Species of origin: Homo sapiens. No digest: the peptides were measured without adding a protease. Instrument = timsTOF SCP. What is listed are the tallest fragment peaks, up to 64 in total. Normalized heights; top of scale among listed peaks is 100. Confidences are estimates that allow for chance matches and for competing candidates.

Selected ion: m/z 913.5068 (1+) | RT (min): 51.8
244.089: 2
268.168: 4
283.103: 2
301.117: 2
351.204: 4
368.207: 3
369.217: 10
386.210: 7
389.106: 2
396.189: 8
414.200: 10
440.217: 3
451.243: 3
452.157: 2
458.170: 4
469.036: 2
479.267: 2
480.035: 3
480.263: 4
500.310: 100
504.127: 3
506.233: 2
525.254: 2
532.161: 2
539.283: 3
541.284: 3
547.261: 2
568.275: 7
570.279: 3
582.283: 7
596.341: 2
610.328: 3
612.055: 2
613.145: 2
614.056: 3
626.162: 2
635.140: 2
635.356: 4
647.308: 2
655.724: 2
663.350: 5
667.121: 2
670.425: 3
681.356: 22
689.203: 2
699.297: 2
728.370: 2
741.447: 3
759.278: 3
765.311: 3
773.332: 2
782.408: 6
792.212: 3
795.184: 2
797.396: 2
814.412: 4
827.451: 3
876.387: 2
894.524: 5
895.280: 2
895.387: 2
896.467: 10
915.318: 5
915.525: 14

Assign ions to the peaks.
y5	500.310
y7 +GI	670.425
b2 +EN	244.089
b3 +G	301.117
b4 +I	414.200
b6 +PA	582.283
b7 +V	681.356
b8 +T	782.408
b4-H2O	396.189
b7-H2O	663.350
a4	386.210
parent-NH3	896.467
GIP internal	268.168
PAVT internal	369.217

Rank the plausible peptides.
ENGIPAVTI
Confidence: 0.99

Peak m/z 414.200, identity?
Ion: b4. m/z: 414.200. Corresponds to the first 4 residues (ENGI), charge 1+.

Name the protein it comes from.
Laminin subunit beta-2 (LAMB2, P55268), residues 127 to 135.

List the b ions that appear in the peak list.
b2, b3, b4, b6, b7 and b8.